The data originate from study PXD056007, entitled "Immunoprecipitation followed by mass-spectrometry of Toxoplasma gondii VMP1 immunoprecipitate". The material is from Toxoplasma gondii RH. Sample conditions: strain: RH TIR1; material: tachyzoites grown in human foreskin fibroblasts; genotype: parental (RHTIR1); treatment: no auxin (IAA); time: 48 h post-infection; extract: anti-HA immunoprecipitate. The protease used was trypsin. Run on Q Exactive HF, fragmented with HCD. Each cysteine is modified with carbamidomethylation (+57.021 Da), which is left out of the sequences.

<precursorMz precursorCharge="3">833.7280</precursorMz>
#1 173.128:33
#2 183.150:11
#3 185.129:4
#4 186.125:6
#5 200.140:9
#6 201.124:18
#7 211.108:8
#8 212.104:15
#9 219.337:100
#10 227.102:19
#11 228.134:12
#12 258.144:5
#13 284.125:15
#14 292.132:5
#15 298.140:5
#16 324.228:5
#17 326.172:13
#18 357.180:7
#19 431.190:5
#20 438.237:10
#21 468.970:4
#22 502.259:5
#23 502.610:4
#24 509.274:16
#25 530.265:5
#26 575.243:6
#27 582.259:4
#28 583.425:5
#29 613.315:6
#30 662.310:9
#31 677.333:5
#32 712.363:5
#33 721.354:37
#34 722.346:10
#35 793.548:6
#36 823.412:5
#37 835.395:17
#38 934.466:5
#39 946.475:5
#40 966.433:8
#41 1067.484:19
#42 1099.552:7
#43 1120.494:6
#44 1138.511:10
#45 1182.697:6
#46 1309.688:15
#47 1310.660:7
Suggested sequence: SIFGPEVFSPNWATMNPDAYQK (probable)
Calculated monoisotopic mass: 2498.1576 Da; Intensity explained: 44%; Bonds covered: 9 of 21; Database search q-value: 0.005; Order not shown by the fragments: S1-I2, F3-P5, E6-W12, P17-D18, Y20-K22
Peak annotations: 438.24: y3 | 509.27: y4 | 721.35: y6 | 835.40: y7 | 966.43: y8 | 1067.48: y9 | 1138.51: y10 | 201.12: b2 | 502.26: b5 | 258.14: y2-NH3 | 211.11: y3-NH3++ | 1120.49: y10-H2O | 712.36: b7-H2O | 946.48: b9-H2O | 173.13: a2 | 284.13: int(GPE) | 326.17: int(PEV) | 431.19: int(FGPE) | 575.24: int(PDAYQ)